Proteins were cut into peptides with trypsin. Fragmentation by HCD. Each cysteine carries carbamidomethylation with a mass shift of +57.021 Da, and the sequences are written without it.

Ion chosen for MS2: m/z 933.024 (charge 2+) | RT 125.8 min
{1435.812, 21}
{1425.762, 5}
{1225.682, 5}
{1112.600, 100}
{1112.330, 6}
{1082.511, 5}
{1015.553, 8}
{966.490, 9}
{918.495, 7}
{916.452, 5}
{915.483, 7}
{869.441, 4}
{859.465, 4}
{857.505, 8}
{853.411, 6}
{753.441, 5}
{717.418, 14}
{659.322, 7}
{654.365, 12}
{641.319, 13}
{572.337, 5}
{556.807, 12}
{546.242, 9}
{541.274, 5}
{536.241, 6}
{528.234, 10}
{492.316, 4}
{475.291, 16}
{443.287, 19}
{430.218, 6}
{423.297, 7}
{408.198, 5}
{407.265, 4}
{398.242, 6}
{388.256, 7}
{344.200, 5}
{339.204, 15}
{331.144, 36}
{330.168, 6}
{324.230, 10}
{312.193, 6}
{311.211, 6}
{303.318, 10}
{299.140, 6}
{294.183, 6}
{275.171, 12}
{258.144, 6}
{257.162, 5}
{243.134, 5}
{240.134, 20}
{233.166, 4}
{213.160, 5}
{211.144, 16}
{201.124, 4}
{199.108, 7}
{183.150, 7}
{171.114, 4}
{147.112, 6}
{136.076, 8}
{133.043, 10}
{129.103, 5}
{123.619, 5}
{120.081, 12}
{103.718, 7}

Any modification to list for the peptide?
No.

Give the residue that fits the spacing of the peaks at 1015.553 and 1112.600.
It works out to 97.047, which fits proline (P) (residue mass 97.053).

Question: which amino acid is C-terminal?
The residue is lysine (K).

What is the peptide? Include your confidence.
VACVPLLPPPEDVAFLK
Probability correct: 90%
Lower-ranked matches: none

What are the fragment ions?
[(120.081, "imm. F"), (129.103, "y1-H2O"), (133.043, "imm. C(cam)"), (147.112, "y1"), (171.114, "b2"), (324.230, "internal PLL"), (331.144, "b3"), (407.265, "y3"), (423.297, "internal VPLL"), (430.218, "b4"), (556.807, "y10(2+)"), (753.441, "b7"), (918.495, "y8"), (1015.553, "y9"), (1112.600, "y10"), (1225.682, "y11"), (1435.812, "y13")]

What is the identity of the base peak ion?
Peak at m/z 1112.600, assigned y10: the last 10 residues (PPPEDVAFLK), charge 1+.

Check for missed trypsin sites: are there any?
Missed cleavages: none.